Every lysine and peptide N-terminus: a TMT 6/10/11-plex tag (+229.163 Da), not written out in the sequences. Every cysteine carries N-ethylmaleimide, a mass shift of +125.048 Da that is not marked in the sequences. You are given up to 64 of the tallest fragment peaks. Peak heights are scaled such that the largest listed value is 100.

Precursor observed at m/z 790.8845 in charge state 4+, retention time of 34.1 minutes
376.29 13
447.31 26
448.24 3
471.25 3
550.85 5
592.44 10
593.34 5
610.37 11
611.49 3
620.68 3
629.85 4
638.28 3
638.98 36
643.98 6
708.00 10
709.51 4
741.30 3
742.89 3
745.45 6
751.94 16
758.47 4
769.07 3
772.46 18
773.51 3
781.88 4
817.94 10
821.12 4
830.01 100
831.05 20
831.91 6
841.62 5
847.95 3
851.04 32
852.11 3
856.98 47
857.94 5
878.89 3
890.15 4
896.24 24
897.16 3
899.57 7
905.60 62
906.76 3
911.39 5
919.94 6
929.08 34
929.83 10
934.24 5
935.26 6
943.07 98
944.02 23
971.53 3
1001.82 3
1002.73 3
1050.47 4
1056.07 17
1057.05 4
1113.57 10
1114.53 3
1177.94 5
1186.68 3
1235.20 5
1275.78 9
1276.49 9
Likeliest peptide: QREPTMQWQEDPEPEDEN[-17.0265]VYAK
Match probability: 0.75
Runners-up: another sequence or form [0.25]
Measured neutral mass: 3159.509 Da
Fragment matches:
376.29 13 y1
447.31 26 y2
448.24 3 y2 isotope
471.25 3 none
550.85 5 none
592.44 10 y3-H2O
593.34 5 none
610.37 11 y3
611.49 3 y3 isotope
620.68 3 none
629.85 4 none
638.28 3 none
638.98 36 y9++
643.98 6 none
708.00 10 b9++
709.51 4 y4
741.30 3 none
742.89 3 none
745.45 6 none
751.94 16 y11++
758.47 4 none
769.07 3 none
772.46 18 b10++
773.51 3 none
781.88 4 none
817.94 10 none
821.12 4 none
830.01 100 b11++
831.05 20 none
831.91 6 none
841.62 5 b5
847.95 3 none
851.04 32 none
852.11 3 none
856.98 47 none
857.94 5 none
878.89 3 none
890.15 4 none
896.24 24 none
897.16 3 none
899.57 7 none
905.60 62 none
906.76 3 none
911.39 5 none
919.94 6 none
929.08 34 none
929.83 10 none
934.24 5 none
935.26 6 none
943.07 98 b13++
944.02 23 none
971.53 3 none
1001.82 3 none
1002.73 3 none
1050.47 4 y7
1056.07 17 b15++
1057.05 4 none
1113.57 10 b16++
1114.53 3 none
1177.94 5 none
1186.68 3 none
1235.20 5 none
1275.78 9 none
1276.49 9 y9 or b19++

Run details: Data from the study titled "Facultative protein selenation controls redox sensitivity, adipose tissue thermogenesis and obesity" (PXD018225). The sample was taken from Mus musculus. Proteolysis: trypsin. MS2 spectra: CID, acquired on LTQ Orbitrap Velos. MS2 resolution: low (0.5 m/z tolerance).